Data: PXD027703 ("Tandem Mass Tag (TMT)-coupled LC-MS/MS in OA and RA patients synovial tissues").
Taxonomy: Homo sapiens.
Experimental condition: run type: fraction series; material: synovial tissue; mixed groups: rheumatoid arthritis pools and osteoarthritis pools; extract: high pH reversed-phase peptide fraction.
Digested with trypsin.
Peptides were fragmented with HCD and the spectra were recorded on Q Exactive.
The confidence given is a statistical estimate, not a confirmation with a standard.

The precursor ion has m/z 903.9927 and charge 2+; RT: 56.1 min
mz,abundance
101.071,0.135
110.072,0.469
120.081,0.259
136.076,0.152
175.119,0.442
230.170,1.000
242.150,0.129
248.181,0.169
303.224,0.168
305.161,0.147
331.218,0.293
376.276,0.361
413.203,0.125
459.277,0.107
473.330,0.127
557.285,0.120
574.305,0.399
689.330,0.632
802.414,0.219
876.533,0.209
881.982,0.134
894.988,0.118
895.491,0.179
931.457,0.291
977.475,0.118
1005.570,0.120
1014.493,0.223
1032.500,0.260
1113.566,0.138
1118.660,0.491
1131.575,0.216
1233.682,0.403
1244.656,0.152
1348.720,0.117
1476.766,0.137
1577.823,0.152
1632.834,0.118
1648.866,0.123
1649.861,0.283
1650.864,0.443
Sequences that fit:
  [TMT6plex]-TQDDIETVLQLFR: 99%
Modified residues: a TMT 6/10/11-plex tag on the N-terminus
Calculated monoisotopic mass: 1805.9726 Da
Mass error: -1.0 ppm
Explained intensity: 71%
Backbone bonds with an ion: 10 of 12
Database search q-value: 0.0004
From protein: KN motif and ankyrin repeat domain-containing protein 2 (KANK2, Q63ZY3)
Position in protein: 715-727
Taxon: Homo sapiens
Neutral mass: 1805.971 Da
Order not fixed by the main ion series: Q10-F12
Matched peaks: imm. Q 101.071, imm. F 120.081, y1+ 175.119, cleaved tag 230.170, int. LQ 242.150, a1+ 303.224, y2-NH3+ 305.161, b1+ 331.218, b2+ 459.277, b3+ 574.305, b4+ 689.330, b5+ 802.414, y7+ 876.533, precursor-H2O++ 894.988, precursor-H2O++ 13C 895.491, b6+ 931.457, y8+ 1005.570, b7-H2O+ 1014.493, b7+ 1032.500, b8-H2O+ 1113.566, y9+ 1118.660, b8+ 1131.575, y10+ 1233.682, b9+ 1244.656, y11+ 1348.720, y12+ 1476.766